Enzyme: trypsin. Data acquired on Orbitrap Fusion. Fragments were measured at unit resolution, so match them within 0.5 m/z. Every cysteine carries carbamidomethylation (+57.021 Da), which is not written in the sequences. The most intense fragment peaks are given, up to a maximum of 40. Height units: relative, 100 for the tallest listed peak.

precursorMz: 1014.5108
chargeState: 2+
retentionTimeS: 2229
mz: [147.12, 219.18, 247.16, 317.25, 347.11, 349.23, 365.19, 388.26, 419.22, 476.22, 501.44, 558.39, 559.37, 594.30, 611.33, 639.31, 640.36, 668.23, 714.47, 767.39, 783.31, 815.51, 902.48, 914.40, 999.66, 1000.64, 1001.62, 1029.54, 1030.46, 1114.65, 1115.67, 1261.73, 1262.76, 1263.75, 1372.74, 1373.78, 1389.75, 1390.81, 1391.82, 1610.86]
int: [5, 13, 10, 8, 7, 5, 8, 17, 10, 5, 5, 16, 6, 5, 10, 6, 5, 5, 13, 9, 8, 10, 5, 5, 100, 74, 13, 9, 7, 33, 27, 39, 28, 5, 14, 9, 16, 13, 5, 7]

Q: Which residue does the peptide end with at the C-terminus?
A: Lysine, K.

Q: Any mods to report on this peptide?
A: No, there is none to report.

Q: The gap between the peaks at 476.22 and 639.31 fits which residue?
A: The two peaks differ by 163.09; this matches tyrosine (Y), residue mass 163.06.

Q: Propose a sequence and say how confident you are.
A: FVGDGYQFDPSTGVGIAGLK - very strong

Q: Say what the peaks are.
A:
m/z 147.12: y1
m/z 317.25: y3
m/z 388.26: y4
m/z 501.44: y5
m/z 558.39: y6
m/z 714.47: y8
m/z 815.51: y9
m/z 902.48: y10
m/z 999.66: y11
m/z 1114.65: y12
m/z 1261.73: y13
m/z 1389.75: y14
m/z 247.16: b2
m/z 419.22: b4
m/z 476.22: b5
m/z 639.31: b6
m/z 767.39: b7
m/z 914.40: b8
m/z 1029.54: b9
m/z 1372.74: y14-NH3
m/z 219.18: a2
m/z 611.33: a6
m/z 559.37: y6 13C
m/z 1000.64: y11 13C
m/z 1030.46: b9 13C
m/z 1115.67: y12 13C
m/z 1262.76: y13 13C
m/z 1373.78: y14-NH3 13C
m/z 1390.81: y14 13C